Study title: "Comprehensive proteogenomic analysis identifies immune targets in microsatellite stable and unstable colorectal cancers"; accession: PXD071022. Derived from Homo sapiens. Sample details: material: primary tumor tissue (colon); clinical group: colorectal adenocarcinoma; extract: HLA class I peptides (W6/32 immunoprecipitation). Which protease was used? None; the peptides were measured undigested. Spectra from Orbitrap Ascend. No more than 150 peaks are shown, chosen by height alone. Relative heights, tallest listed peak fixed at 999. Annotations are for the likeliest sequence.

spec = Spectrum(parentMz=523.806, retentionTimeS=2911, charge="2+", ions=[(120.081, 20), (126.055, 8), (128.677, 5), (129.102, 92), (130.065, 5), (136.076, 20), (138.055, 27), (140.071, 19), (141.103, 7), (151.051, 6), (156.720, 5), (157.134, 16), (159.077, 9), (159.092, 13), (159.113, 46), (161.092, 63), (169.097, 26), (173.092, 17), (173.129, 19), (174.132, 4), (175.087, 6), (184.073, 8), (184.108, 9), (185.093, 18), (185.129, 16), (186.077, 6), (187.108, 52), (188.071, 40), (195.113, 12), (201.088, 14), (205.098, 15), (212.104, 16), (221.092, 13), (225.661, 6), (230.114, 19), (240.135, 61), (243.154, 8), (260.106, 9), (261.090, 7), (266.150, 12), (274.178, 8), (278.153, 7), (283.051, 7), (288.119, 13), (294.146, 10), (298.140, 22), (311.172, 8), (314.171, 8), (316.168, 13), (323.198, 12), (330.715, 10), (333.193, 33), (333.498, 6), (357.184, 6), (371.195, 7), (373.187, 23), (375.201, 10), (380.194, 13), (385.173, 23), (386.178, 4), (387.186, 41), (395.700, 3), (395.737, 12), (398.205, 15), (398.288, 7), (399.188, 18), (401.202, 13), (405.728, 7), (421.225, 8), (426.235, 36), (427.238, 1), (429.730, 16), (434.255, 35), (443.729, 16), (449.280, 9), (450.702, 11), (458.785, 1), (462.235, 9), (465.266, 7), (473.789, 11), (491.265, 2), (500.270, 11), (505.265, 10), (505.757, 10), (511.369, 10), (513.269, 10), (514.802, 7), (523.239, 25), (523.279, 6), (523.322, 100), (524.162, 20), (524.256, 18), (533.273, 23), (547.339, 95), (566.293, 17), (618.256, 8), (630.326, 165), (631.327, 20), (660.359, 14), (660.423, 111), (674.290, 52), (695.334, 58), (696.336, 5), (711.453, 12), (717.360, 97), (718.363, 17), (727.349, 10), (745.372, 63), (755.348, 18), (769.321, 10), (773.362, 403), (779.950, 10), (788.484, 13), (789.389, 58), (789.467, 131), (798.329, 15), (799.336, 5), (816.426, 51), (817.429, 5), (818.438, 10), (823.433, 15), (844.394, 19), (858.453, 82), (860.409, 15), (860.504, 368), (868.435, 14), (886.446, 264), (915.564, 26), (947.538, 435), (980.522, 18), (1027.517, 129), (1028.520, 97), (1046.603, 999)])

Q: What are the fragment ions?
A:
278.15: y2 +KM
434.26: y3 +R
547.34: y4 +I
660.42: y5 +I
330.72: y5^2
789.47: y6 +E
860.50: y7 +A
947.54: y8 +S
187.11: b2 +VS
387.19: b4 +AE
500.27: b5 +I
449.28: b8^2 +IRK
465.27: y8-H2O^2
169.10: b2-H2O
240.14: b3-H2O
159.11: a2
514.80: p-H2O^2
1046.60: p
288.12: int. SAE
314.17: int. AEI
398.29: int. IRK
401.20: int. SAEI
511.37: int. IIRK

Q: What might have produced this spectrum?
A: VSAEIIRKM (prob. 99%)

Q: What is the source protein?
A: Juxtaposed with another zinc finger protein 1 (JAZF1, Q86VZ6), residues 233 to 241.